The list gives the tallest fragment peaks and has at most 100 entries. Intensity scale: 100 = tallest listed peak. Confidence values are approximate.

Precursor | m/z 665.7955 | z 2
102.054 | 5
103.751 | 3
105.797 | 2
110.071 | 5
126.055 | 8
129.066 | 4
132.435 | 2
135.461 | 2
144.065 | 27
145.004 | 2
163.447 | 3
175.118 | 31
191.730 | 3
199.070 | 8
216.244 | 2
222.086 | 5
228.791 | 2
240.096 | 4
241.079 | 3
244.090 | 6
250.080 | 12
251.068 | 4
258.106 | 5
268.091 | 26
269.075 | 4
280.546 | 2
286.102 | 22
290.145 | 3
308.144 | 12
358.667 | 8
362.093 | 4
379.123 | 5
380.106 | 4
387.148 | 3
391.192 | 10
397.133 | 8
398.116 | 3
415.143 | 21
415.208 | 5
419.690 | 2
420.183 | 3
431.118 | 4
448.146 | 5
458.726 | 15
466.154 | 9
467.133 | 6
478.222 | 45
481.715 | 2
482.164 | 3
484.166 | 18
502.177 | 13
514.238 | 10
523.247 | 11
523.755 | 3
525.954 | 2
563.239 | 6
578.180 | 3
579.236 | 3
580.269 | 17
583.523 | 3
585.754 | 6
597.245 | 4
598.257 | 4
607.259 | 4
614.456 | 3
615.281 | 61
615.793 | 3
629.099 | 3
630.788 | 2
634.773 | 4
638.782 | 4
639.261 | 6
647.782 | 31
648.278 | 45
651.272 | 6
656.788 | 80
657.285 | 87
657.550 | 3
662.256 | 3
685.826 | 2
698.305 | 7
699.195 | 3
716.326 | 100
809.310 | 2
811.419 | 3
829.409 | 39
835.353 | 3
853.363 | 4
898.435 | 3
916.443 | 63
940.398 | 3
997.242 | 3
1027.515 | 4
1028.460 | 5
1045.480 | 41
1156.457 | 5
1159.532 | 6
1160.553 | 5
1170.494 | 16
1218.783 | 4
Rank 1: (+42.01)-ENESLTHSTDR
Estimated confidence: 0.99
PTMs: acetylation on the N-terminus; Chemical formula: C52H83N17O24; Monoisotopic mass: 1329.5797 Da; Mass error: -2.4 ppm; Explained intensity: 73%; Bonds covered: 10 of 10; Protein: Palladin (PALLD, Q8WX93); Protein's organism: Homo sapiens; Precursor neutral mass: 1329.576 Da; Order not fixed by the main ion series: none
Annotation: E immonium (102.05), H immonium (110.07), a(1) (144.07), y(1) (175.12), int NE (244.09), a(2) (258.11), b(2)-H2O (268.09), b(2)-NH3 (269.08), b(2) (286.10), y(2) (290.15), y(5)^2 (308.14), y(6)^2 (358.67), a(3) (387.15), y(3) (391.19), b(3)-H2O (397.13), b(3)-NH3 (398.12), b(3) (415.14), y(7)^2 (415.21), y(8)^2 (458.73), y(4) (478.22), b(4)-H2O (484.17), b(4) (502.18), y(9)-H2O^2 (514.24), y(9)^2 (523.25), y(10)^2 (580.27), b(5)-H2O (597.25), y(5)-NH3 (598.26), y(5) (615.28), precursor-H2O^2 (656.79), precursor-NH3^2 (657.29), y(6) (716.33), y(7) (829.41), b(7)-H2O (835.35), b(7) (853.36), y(8)-H2O (898.44), y(8) (916.44), b(8) (940.40), y(9)-NH3 (1028.46), y(9) (1045.48), b(10) (1156.46), y(10) (1159.53)

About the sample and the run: Sample: Homo sapiens. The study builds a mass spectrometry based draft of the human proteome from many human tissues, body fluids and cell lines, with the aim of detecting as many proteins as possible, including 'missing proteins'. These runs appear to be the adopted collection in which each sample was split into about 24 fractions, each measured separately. Digested with trypsin. Spectra were acquired by HCD fragmentation.